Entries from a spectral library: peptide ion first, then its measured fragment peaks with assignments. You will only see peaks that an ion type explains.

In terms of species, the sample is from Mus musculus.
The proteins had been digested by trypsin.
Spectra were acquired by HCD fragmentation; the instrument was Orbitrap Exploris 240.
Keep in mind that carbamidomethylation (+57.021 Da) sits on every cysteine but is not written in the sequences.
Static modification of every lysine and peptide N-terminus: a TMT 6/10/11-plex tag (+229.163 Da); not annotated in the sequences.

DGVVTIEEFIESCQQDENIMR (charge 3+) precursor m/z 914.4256
120.079	91	immonium F
133.041	10	immonium C(cam)
175.116	33	y1
215.136	8	internal-TI
230.167	10	intact tag
241.078	8	internal-EE-18
243.130	13	internal-IE
259.088	21	internal-EE
306.155	23	y2
402.212	8	b2
419.237	8	y3
473.285	13	a3
501.279	42	b3
533.278	26	y4
600.346	64	b4
662.318	36	y5
683.381	48	b5-18
701.391	100	b5
777.342	25	y6
796.463	17	b6-18
814.473	49	b6
905.397	21	y7
943.513	60	b7
1016.430	10	y8-17
1033.454	19	y8
1044.558	10	a8
1072.554	86	b8
1191.624	9	a9
1193.482	20	y9
1219.619	29	b9
1280.513	42	y10
1391.544	11	y11-18
1409.554	31	y11
1522.636	9	y12
How sure: 0.99

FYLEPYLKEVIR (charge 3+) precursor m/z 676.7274
120.079	36	immonium F
136.074	41	immonium Y
175.116	55	y1
230.167	100	intact tag
349.239	13	a1
377.233	32	b1
387.266	10	y3
540.294	40	b2
623.879	42	y8^2
653.375	34	b3
754.421	11	a4
756.935	9	b8^2
782.415	53	b4
821.453	13	b9^2
826.470	7	y11^2
826.972	14	y11^2 isotope
860.495	12	internal-PYLKE
870.990	13	b10^2
1042.529	10	b6
1149.698	9	y7
1246.752	33	y8
1375.791	8	y9
How sure: 0.99

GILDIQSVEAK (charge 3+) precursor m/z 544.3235
159.110	5	internal-SV-28
187.105	2	internal-SV
198.084	5	internal-QS-18
201.120	2	internal-LD-28
216.094	1	internal-QS
229.115	3	internal-LD
230.166	7	intact tag
242.146	1	internal-IQ
287.187	2	b1
372.275	3	a2
376.270	16	y1
400.269	10	b2
447.306	21	y2
513.351	7	b3
558.336	6	y3-18
576.346	29	y3
628.376	100	b4
675.412	7	y4
713.464	2	a5
741.457	18	b5
744.432	2	y5-18
762.442	11	y5
869.514	5	b6
873.471	1	y6-17
938.534	7	b7-18
956.548	2	b7
How sure: 0.99

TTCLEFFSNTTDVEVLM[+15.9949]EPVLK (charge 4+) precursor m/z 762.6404
120.079	100	immonium F
169.131	20	internal-PV-28
197.125	9	internal-PV
216.094	6	internal-NT
229.115	9	internal-VE
230.166	18	intact tag
277.081	13	internal-M[+15.9949]E
343.239	7	y4^2
344.140	6	internal-DVE
376.270	44	y1
390.163	6	internal-LM[+15.9949]E
489.352	59	y2
588.420	16	y3
592.287	33	b3
677.375	5	a4
685.469	100	y4
705.368	31	b4
796.499	9	y5-18
806.415	14	a5
814.508	17	y5
834.409	98	b5
897.543	13	y6-64
953.482	9	a6
981.475	55	b6
1010.630	7	y7-64
1100.545	7	a7
1128.538	22	b7
1215.572	13	b8
How sure: 0.99